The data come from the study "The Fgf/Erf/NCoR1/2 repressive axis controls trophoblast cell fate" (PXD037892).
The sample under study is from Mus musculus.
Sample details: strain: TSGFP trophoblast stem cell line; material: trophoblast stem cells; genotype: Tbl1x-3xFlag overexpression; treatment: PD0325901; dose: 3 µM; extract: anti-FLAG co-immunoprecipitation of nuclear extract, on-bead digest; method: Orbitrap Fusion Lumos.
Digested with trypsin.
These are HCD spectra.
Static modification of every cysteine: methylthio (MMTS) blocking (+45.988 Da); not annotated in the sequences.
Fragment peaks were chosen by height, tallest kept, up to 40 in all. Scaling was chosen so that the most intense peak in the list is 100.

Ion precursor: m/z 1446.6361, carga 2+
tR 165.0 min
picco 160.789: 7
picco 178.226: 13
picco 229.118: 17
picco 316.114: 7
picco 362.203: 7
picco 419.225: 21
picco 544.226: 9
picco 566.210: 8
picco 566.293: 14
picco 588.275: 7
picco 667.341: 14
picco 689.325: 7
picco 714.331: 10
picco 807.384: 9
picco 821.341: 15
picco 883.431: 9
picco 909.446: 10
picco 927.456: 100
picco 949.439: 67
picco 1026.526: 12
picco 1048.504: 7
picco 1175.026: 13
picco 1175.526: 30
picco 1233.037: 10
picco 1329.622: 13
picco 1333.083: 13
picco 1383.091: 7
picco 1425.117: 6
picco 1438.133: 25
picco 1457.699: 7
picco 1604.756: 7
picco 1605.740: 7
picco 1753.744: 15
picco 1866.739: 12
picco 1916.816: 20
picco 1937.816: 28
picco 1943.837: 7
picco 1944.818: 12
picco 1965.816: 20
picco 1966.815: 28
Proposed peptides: unassigned
Neutral mass: 2891.258 Da